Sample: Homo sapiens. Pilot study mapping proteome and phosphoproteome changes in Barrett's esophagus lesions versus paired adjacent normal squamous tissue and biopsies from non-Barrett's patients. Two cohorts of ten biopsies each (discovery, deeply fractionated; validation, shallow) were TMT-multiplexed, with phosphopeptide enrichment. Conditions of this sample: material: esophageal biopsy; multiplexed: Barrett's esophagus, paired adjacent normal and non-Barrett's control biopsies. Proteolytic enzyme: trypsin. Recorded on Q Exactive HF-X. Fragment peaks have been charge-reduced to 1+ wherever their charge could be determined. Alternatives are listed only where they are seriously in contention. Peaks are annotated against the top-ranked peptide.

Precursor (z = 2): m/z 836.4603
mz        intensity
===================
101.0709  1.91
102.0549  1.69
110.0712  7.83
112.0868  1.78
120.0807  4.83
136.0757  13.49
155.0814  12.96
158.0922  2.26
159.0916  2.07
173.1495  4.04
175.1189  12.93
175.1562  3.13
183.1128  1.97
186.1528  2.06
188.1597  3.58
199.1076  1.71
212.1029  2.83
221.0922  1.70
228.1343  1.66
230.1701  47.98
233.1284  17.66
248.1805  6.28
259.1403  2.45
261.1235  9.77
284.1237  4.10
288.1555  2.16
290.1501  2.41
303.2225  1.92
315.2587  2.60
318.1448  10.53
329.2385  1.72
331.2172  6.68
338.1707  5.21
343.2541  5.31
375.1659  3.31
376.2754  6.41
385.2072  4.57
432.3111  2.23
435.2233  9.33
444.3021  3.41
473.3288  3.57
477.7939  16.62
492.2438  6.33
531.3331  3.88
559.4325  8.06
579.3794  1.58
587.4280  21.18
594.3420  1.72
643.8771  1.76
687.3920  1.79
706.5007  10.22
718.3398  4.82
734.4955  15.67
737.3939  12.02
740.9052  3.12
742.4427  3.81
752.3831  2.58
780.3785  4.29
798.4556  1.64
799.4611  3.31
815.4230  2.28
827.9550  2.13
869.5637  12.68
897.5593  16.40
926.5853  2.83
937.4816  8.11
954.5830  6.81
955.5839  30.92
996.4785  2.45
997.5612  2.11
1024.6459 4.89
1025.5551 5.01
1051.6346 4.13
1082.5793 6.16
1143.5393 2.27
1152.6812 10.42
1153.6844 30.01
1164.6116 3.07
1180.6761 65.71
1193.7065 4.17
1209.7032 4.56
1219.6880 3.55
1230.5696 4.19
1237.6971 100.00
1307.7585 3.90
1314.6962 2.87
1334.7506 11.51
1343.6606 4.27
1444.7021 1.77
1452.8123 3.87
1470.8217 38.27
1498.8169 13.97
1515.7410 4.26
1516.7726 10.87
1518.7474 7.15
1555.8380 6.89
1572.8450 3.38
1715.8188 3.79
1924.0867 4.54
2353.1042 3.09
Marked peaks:
  338.1707 y3 +YGV
  435.2233 y4 +P
  492.2438 y5 +G
  718.3398 y7 +PE
  587.4280 b1 +[+229.1629]-K[+229.1629]
  734.4955 b2 +F
  897.5593 b3 +Y
  954.5830 b4 +G
  1051.6346 b5 +P
  1180.6761 b6 +E
  1237.6971 b7 +G
  1334.7506 b8 +P
  1219.6880 b7-H2O
  559.4325 a1
  706.5007 a2
  869.5637 a3
  926.5853 a4
  1152.6812 a6
  1209.7032 a7
  827.9550 parent-NH3(2+)
  284.1237 int. GPE
  318.1448 int. YGP
  375.1659 int. GPYG
  102.0549 imm. E
  120.0807 imm. F
  136.0757 imm. Y
  230.1701 whole tag
Rank 1: [+229.1629]-K[+229.1629]FYGPEGPYGV
Confidence: 0.99
Elemental formula: C75[13C]8H120N14[15N]2O20
Monoisotopic mass: 1670.9074 Da
Explained intensity: 49%
Bonds covered: 8 of 10
From protein: Membrane-associated progesterone receptor component 1 (PGRMC1, O00264)
Location: 105-115
Specificity: one end was not made by the enzyme
Order taken from the database: Y9-V11